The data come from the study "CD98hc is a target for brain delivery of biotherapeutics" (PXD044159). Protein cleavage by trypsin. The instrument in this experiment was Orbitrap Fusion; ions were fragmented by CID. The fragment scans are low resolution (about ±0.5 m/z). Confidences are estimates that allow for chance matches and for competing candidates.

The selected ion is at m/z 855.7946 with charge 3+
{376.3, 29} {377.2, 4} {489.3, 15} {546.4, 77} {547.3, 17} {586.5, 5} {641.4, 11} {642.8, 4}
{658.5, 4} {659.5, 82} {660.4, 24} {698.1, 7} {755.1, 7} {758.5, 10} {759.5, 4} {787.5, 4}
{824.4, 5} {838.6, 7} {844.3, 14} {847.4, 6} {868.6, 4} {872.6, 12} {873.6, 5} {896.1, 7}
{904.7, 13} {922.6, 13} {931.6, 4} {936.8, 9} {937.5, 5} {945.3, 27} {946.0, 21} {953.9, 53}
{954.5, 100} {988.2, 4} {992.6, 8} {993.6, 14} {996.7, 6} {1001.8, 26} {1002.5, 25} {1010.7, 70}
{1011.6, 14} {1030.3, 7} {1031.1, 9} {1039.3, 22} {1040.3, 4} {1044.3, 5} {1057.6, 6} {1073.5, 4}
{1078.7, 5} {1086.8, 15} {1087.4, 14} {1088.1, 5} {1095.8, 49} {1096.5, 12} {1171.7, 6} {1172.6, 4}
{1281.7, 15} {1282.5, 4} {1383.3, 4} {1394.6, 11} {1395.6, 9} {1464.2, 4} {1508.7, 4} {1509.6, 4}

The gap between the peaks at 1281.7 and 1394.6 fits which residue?
Here the gap is 112.9, a match for leucine or isoleucine (L/I) with its residue mass of 113.1.

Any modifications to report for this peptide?
Yes, the following: carbamidomethylation on C10 and a TMT 6/10/11-plex tag on K21.

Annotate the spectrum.
* 376.3 = y1
* 489.3 = y2
* 546.4 = y3
* 659.5 = y4
* 758.5 = y5
* 872.6 = y6
* 1057.6 = y8
* 1171.7 = y9
* 586.5 = y9^2
* 642.8 = y10^2
* 787.5 = y12^2
* 844.3 = y13^2
* 992.6 = b9
* 1281.7 = b11
* 1394.6 = b12
* 1508.7 = b13
* 847.4 = b15^2
* 904.7 = b16^2
* 953.9 = b17^2
* 1010.7 = b18^2
* 1039.3 = b19^2
* 1095.8 = b20^2
* 641.4 = b11^2 or y4-H2O
* 377.2 = y1+i
* 547.3 = y3+i
* 660.4 = y4+i
* 759.5 = y5+i
* 873.6 = y6+i
* 1172.6 = y9+i
* 1282.5 = b11+i
* 1395.6 = b12+i
* 1509.6 = b13+i

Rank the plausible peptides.
1) NGLLTEHNIC[Carbamidomethyl]EINGQNVIGLK[TMT6plex]	99%

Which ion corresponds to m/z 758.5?
m/z 758.5 is due to y5, that is, the last 5 residues (VIGLK), charge 1+.

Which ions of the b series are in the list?
b9, b11, b12, b13, b15, b16, b17, b18, b19 and b20.

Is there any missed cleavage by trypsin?
No missed sites.

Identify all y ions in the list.
y1, y2, y3, y4, y5, y6, y8, y9, y10, y12 and y13.